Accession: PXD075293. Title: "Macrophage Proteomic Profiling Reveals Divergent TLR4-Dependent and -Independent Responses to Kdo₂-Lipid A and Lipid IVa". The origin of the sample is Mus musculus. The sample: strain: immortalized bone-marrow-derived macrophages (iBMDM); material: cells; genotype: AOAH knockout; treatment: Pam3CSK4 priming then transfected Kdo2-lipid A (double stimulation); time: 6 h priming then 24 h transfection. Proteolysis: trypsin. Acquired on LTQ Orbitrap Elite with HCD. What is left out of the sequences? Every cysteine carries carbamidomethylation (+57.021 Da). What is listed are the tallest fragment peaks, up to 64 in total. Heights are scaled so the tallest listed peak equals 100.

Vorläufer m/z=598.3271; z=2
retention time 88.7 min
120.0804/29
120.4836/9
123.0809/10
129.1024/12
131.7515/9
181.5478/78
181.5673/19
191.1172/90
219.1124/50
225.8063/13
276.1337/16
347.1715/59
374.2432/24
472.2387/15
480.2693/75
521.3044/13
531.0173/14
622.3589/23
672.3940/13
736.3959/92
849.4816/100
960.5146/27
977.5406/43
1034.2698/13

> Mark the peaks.
374.2432 y(3)+ +NLK
521.3044 y(4)+ +F
622.3589 y(5)+ +T
736.3959 y(6)+ +N
849.4816 y(7)+ +I
977.5406 y(8)+ +Q
219.1124 b(2)+ +AF
347.1715 b(3)+ +Q
129.1024 y(1)-H2O+
960.5146 y(8)-NH3+
480.2693 y(8)-H2O++
191.1172 a(2)+
276.1337 FQ internal
120.0804 Imm-F

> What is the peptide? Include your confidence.
1) AFQINTFNLK | secure, 99%

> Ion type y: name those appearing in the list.
y3, y4, y5, y6, y7 and y8.

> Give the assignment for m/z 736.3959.
Peak at m/z 736.3959, assigned y(6)+: the last 6 residues (NTFNLK), charge 1+.

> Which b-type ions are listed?
b2 and b3.

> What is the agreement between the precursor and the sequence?
Calc. m/z 598.3271, error -0.1 ppm.